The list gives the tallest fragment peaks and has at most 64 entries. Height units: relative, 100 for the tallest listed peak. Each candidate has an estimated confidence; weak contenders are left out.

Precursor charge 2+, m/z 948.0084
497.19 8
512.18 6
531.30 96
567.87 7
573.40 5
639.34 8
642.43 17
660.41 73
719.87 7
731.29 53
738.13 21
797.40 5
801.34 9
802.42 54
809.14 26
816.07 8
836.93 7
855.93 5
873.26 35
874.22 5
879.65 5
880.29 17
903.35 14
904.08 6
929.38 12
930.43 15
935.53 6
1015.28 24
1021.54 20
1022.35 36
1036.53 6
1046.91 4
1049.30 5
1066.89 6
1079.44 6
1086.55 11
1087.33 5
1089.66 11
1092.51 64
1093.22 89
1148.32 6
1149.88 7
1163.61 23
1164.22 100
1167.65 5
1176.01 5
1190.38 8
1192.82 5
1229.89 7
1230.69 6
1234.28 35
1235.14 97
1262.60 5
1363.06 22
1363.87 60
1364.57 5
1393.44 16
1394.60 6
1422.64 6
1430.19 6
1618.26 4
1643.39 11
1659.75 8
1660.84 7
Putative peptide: [+42.0106]-AAAAAVAAVAAAAAAAEPTVSK, probability 0.99
Monoisotopic mass: 1894.0160 Da
Error: -7.2 ppm
Backbone bonds with an ion: 11 of 21
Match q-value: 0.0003
Species: Oryza sativa
Order not fixed by the main ion series: A1-A2, A3-V6, P18-K22
Annotated peaks: 531.30 [y5+], 660.41 [y6+], 731.29 [y7+], 802.42 [y8+], 873.26 [y9+], 1015.28 [y11+], 1086.55 [y12+], 855.93 [y20++], 497.19 [b6+], 639.34 [b8+], 738.13 [b9+], 809.14 [b10+], 880.29 [b11+], 1022.35 [b13+], 1093.22 [b14+], 1164.22 [b15+], 1364.57 [b17+], 874.22 [y9+ M+1]

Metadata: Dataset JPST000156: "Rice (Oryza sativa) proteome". The sample material stems from Oryza sativa. Sample conditions: material: undifferentiated cultured cells; extract: tryptic digest; fraction: IEF fraction 1. Enzyme used for proteolysis: trypsin. The peptides were measured on LTQ Orbitrap. MS2 resolution: low (0.5 m/z tolerance).